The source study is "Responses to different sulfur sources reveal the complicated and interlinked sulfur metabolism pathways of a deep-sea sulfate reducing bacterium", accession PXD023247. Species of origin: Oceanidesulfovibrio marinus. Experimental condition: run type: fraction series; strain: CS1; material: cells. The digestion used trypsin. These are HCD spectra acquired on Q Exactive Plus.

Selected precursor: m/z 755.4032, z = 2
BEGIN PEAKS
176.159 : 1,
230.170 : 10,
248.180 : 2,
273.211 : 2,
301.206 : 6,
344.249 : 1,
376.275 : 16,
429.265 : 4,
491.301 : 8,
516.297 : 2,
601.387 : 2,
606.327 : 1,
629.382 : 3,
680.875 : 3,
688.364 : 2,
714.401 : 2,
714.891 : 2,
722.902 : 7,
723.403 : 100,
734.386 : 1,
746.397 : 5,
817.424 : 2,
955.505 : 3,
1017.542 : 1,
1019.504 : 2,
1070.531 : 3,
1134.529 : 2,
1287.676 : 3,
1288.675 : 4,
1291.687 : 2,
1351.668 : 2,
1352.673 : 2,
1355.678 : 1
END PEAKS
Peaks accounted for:
- 376.28: y1+
- 491.30: y2+
- 606.33: y3+
- 734.39: y4+
- 301.21: b1+
- 429.27: b2+
- 516.30: b3+
- 629.38: b4+
- 1019.50: b7+
- 1134.53: b8+
- 817.42: y5-CH4SO+
- 1017.54: y7-CH4SO+
- 955.51: b7-CH4SO+
- 1070.53: b8-CH4SO+
- 273.21: a1+
- 601.39: a4+
- 723.40: parent-CH4SO++
- 746.40: parent-H2O++
- 230.17: whole tag
Peptide matches:
#1 [TMT6plex]-AQSLM[Oxidation]QDDK[TMT6plex] (prob. 0.99)
Molecular formula: C57[13C]8H110N14[15N]2O22S
Calculated monoisotopic mass: 1508.7910 Da
Intensity explained: 83%
Protein's organism: Oceanidesulfovibrio marinus
Precursor neutral mass: 1508.792 Da
Order not fixed by the main ion series: none